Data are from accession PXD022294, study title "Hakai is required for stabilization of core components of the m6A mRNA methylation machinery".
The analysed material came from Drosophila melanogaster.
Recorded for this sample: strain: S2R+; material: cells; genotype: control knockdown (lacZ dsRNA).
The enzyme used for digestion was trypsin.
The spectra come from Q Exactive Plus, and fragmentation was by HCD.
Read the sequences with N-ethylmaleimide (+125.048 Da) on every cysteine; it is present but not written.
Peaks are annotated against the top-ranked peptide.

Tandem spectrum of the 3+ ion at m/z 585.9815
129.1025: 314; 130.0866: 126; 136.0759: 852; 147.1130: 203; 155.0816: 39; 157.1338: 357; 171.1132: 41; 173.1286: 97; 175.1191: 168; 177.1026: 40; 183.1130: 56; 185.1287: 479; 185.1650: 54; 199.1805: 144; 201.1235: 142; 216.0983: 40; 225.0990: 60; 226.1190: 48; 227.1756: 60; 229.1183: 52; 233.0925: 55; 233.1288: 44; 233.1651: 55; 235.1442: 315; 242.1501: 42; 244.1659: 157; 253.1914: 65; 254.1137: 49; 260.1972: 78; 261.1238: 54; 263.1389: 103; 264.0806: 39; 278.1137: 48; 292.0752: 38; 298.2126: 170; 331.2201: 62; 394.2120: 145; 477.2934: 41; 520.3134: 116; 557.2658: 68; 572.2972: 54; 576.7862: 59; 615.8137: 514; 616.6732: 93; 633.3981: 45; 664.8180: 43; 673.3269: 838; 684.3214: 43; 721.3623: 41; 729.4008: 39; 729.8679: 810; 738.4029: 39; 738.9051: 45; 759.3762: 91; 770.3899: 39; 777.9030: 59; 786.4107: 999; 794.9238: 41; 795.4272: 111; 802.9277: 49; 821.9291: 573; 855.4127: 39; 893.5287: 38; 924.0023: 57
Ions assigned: 175.1191 y_1, 331.2201 y_2, 394.2120 y_7++, 572.2972 y_10++, 615.8137 y_11++, 673.3269 y_12++, 729.8679 y_13++, 786.4107 y_14++, 821.9291 y_15++, 185.1287 b_2, 298.2126 b_3, 770.3899 y_7-NH3, 664.8180 y_12-NH3++, 721.3623 y_13-NH3++, 777.9030 y_14-NH3++, 157.1338 a_2, 199.1805 int LL-CO, 201.1235 int LD-CO, 216.0983 int SQ, 227.1756 int LL, 229.1183 int LD, 242.1501 int QL
Top hit: IALLDSQLDAANAERR
Certainty: secure
Mass error: -2.8 ppm | Explained intensity: 59% | Stretches of unproven order: Q7-D9, A10-E14